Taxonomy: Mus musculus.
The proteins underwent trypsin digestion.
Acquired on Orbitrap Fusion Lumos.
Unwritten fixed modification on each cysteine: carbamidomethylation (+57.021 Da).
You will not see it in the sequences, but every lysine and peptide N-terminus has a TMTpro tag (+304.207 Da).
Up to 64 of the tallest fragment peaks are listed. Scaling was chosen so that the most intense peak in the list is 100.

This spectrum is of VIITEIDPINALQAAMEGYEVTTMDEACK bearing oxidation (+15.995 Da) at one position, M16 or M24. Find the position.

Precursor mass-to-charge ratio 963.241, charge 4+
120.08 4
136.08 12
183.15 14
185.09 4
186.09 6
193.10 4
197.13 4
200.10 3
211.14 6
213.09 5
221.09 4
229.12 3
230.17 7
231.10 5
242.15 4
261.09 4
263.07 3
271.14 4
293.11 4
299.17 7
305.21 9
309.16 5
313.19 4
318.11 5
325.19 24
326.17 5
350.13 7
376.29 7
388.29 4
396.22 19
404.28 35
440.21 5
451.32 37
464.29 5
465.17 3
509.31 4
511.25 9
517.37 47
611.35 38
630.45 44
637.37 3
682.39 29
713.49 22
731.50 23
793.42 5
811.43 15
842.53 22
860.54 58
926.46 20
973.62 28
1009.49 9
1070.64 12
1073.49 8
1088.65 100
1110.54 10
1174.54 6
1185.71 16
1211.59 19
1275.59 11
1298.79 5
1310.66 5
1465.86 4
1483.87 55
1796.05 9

M24, not M16, is consistent with y6 at 1073.49, y7 at 1174.54 and y8 at 1275.59. M24 carries the modification: VIITEIDPINALQAAMEGYEVTTM[Oxidation]DEACK.

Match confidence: 99%
Assigned peaks: 136.08 is Y immonium, 183.15 is int. PI-28, 185.09 is int. DP-28, 186.09 is int. NA, 193.10 is int. GY-28, 200.10 is int. QA, 211.14 is int. PI, 213.09 is int. DP, 221.09 is int. GY, 229.12 is int. ID, 231.10 is int. TE, 242.15 is int. LQ, 261.09 is int. ME, 263.07 is int. M[Oxidation]D, 271.14 is int. QAA, 293.11 is int. YE, 299.17 is int. INA, 305.21 is whole tag, 313.19 is int. ALQ, 318.11 is int. MEG, 325.19 is int. PIN, 326.17 is int. IDP, 350.13 is int. EGY, 376.29 is a1, 396.22 is int. PINA, 404.28 is b1, 440.21 is int. DPIN, 451.32 is y1, 465.17 is int. TTM[Oxidation]D, 509.31 is int. PINAL, 517.37 is b2, 611.35 is y2, 630.45 is b3, 637.37 is int. PINALQ, 682.39 is y3, 713.49 is b4-18, 731.50 is b4, 793.42 is y4-18, 811.43 is y4, 842.53 is b5-18, 860.54 is b5, 926.46 is y5, 973.62 is b6, 1009.49 is y6-64, 1070.64 is b7-18, 1073.49 is y6, 1088.65 is b7, 1110.54 is y7-64, 1174.54 is y7, 1185.71 is b8, 1211.59 is y8-64, 1275.59 is y8, 1298.79 is b9, 1310.66 is y9-64, 1465.86 is b11-18, 1483.87 is b11, 1796.05 is b14